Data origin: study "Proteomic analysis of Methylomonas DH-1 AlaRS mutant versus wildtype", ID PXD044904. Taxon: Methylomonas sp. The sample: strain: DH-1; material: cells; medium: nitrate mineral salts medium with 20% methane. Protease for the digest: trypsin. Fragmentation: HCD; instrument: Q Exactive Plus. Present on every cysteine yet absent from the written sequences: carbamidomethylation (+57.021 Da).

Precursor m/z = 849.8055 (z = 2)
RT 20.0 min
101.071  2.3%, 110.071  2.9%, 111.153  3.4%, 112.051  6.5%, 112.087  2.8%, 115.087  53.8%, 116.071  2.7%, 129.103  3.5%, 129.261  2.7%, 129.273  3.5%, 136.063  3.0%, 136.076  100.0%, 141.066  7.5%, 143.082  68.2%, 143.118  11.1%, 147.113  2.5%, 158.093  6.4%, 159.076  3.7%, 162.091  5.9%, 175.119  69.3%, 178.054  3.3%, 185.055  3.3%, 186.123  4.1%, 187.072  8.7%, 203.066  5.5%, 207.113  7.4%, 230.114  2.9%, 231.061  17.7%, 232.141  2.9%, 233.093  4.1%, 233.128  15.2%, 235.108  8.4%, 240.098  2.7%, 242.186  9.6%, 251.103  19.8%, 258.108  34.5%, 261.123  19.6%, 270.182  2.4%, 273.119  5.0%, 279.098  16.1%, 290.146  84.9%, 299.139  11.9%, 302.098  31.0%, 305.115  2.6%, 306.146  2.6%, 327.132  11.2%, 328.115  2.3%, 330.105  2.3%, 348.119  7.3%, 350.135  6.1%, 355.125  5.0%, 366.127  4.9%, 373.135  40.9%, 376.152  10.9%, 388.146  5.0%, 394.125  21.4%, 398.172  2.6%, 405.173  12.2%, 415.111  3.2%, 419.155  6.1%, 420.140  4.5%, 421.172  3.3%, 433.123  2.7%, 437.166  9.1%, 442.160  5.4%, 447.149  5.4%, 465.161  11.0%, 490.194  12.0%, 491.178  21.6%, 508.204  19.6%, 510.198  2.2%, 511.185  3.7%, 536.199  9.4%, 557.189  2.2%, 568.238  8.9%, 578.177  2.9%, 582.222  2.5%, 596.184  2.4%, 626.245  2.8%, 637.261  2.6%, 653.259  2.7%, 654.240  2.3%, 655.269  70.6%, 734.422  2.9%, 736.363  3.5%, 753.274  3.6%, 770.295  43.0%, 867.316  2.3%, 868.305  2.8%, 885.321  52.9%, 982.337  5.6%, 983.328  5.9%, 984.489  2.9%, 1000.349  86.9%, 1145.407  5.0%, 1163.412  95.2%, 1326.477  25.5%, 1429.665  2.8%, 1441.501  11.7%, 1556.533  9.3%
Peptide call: AADDYYDDDSYDDR
Probability correct: 99%
PTMs: none | Chemical formula: C70H91N17O33 | Calculated mass: 1697.5965 Da | Cleavages seen: 12 of 13 | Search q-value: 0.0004 | Precursor neutral mass: 1697.596 Da
Interpreted peaks:
112.09 immonium R-17
115.09 a(2)
136.08 immonium Y
143.08 b(2)
158.09 y(1)-17
159.08 int(AD-28)
175.12 y(1)
185.06 int(DS-18)
187.07 int(AD)
203.07 int(DS)
230.11 a(3)
231.06 int(DD)
233.09 int(SY-18)
240.10 b(3)-18
251.10 int(SY)
258.11 b(3)
273.12 y(2)-17
279.10 int(DY)
290.15 y(2)
299.14 int(YY-28)
302.10 int(ADD)
327.13 int(YY)
348.12 int(DSY-18)
355.13 b(4)-18
366.13 int(DSY)
373.14 b(4)
388.15 y(3)-17
394.13 int(DDY)
405.17 y(3)
433.12 int(DDDS)
442.16 int(DYY)
465.16 int(ADDY)
508.20 a(5)
536.20 b(5)
557.19 int(DDYY)
568.24 y(4)
637.26 y(5)-18
655.27 y(5)
753.27 y(6)-17
770.30 y(6)
867.32 y(7)-18
885.32 y(7)
982.34 y(8)-18
983.33 y(8)-17
1000.35 y(8)
1145.41 y(9)-18
1163.41 y(9)
1326.48 y(10)
1441.50 y(11)
1556.53 y(12)